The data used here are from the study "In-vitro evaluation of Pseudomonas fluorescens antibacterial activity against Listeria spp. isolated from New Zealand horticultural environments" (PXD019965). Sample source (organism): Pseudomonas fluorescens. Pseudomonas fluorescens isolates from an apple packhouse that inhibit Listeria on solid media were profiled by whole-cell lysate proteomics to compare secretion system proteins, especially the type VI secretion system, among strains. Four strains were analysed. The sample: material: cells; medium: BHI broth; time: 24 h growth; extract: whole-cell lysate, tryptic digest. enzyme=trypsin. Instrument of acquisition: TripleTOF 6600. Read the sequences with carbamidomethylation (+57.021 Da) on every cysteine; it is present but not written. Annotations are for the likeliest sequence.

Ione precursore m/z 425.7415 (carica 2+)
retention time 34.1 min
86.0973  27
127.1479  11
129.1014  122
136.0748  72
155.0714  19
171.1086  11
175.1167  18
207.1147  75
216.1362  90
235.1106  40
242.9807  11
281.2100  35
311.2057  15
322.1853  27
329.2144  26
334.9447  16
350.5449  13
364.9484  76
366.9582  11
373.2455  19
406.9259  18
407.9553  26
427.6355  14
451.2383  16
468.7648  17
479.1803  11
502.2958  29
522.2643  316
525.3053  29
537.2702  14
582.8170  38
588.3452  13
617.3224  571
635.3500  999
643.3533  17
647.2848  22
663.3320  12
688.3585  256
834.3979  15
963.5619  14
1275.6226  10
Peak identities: 86.0973 immonium L/I; 175.1167 y1; 216.1362 b2; 311.2057 b3-H2O; 322.1853 y2; 329.2144 b3; 451.2383 y3; 522.2643 y4; 635.3500 y5
Best match: SKLAEFR
Estimated confidence: probable
Next best: n/a
Formula: C38H63N11O11
Precursor mass error: -2.8 ppm
Intensity explained: 48%
Residues the ladder does not order: S1-K2